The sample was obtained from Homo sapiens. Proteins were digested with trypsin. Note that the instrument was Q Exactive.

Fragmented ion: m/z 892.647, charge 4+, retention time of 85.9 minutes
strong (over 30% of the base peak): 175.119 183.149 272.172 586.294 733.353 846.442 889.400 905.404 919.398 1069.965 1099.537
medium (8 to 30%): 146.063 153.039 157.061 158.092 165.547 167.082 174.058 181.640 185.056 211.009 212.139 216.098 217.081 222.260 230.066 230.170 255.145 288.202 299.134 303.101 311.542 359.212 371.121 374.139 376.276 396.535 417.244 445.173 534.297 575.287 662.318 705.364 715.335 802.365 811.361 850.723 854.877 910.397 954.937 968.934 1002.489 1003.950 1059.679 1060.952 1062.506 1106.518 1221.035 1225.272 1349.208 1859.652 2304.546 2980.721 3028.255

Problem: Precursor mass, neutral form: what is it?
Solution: 3566.559 Da, obtained as 4 × (m/z − 1.00728).

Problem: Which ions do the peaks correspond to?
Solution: 158.092 [y1-NH3], 175.119 [y1], 217.081 [internal SE], 230.170 [cleaved tag], 255.145 [y2-NH3], 272.172 [y2], 299.134 [internal GGSP], 359.212 [b1], 575.287 [b3], 586.294 [y5], 662.318 [b4], 705.364 [a5], 715.335 [y6], 733.353 [b5], 802.365 [y7], 811.361 [b12 2+], 846.442 [b6], 854.877 [b13 2+], 889.400 [y8], 910.397 [b14-H2O 2+], 919.398 [b14 2+], 968.934 [b15 2+], 1002.489 [y9], 1060.952 [b17-H2O 2+], 1069.965 [b17 2+], 1099.537 [y10], 1106.518 [b8]

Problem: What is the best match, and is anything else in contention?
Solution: (+229.16)-ESESALMEDRDESEVSDEGGSPISSEGQEPR
How sure: confident, 99%